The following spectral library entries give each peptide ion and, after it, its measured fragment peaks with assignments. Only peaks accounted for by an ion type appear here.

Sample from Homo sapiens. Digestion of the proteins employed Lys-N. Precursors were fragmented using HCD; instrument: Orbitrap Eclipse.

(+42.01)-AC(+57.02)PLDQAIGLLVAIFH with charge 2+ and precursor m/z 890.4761
120.081[96] "immonium F",133.043[999] "immonium C(cam)",156.076[792] "y1",183.149[417] "int PL-CO"
200.103[39] "int QA",211.144[202] "int PL",244.092[39] "int DQ",246.091[66] "a2"
274.085[564] "b2",284.197[139] "int IGL",285.133[107] "y2-H2O",303.144[694] "y2"
315.128[91] "int DQA",326.170[799] "int PLD",355.232[79] "int AIGL",371.136[137] "b3"
383.263[49] "int GLLV",397.281[78] "int IGLL",416.228[305] "y3",428.213[55] "int LDQA"
454.229[612] "int PLDQ",456.229[90] "a4",484.217[101] "b4",486.201[227] "int C(+57.02)PLD"
487.268[487] "y4",525.264[439] "int PLDQA",586.335[219] "y5",599.246[117] "b5"
638.351[135] "int PLDQAI",699.417[246] "y6",727.311[79] "b6",745.429[46] "y14-NH3++"
753.931[118] "y14++",754.435[158] "y14++ iso1",798.344[565] "b7",812.502[76] "y7"
869.523[675] "y8",911.429[48] "b8",968.451[92] "b9",982.604[351] "y9"
1053.644[269] "y10",1164.677[85] "y11-NH3",1181.705[100] "y11",1296.731[278] "y12"
1409.810[51] "y13",1506.866[183] "y14",1507.863[210] "y14 iso1"
How sure: 0.99